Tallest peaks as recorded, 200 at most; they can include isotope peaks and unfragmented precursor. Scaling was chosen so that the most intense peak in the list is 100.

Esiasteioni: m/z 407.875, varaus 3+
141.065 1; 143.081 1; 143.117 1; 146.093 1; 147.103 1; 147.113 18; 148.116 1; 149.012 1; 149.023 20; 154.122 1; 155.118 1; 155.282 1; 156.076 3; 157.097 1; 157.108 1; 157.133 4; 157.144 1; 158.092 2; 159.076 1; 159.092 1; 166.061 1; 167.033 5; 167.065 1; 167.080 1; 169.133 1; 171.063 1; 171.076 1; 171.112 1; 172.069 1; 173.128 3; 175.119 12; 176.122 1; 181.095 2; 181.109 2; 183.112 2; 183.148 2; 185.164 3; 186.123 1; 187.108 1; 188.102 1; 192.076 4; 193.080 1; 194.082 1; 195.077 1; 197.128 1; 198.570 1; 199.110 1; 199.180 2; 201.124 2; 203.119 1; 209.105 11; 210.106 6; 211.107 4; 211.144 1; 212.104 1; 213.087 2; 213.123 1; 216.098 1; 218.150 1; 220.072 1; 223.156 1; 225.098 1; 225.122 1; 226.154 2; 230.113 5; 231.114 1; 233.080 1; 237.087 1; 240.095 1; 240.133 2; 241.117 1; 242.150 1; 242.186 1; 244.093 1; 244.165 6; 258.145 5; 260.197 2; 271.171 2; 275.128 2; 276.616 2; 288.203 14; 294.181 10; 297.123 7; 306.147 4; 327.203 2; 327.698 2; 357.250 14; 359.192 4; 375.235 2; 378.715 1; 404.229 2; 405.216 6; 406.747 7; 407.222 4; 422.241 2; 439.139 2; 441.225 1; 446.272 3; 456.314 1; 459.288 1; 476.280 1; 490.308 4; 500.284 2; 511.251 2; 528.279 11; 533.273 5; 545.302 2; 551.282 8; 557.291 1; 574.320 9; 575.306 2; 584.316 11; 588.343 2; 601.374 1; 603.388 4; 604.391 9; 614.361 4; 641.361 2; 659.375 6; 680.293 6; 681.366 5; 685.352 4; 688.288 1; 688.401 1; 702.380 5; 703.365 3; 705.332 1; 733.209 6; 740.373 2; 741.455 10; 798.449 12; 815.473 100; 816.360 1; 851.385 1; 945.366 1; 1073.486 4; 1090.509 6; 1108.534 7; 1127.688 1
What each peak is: y1 = 147.113, y1 13C = 148.116, b2 = 242.186, y2 = 294.181, y3-H2O = 404.229, y3-NH3 = 405.216, y3 = 422.241, y4-H2O = 533.273, y4 = 551.282, b5 = 557.291, y7 = 851.385, y9-H2O = 1090.509, y9 = 1108.534
Putative peptide: LKEEGNEQFK [90%]
Molecular formula: C53H84N14O19; Theoretical neutral mass: 1220.6037 Da; Explained intensity: 13%; Backbone bonds with an ion: 8 of 9; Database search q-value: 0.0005; Source protein: Tetratricopeptide repeat protein 1 (TTC1, Q99614); Residues: 119-128; Organism: Homo sapiens; Order not shown by the fragments: E4-G5

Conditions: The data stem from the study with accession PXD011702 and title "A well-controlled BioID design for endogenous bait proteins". This one is from Homo sapiens. Recorded for this sample: strain: HCT116; material: cells; treatment: doxorubicin and biotin; dose: doxorubicin 1 µM; biotin 50 µM; time: 24 h; medium: McCoy's 5A with dialyzed FBS; extract: streptavidin enrichment of biotinylated proteins. The proteins had been digested by trypsin. MS instrument: Q Exactive. Peaks come from MaxQuant's processed lists, in which most multiply charged fragments are given as 1+.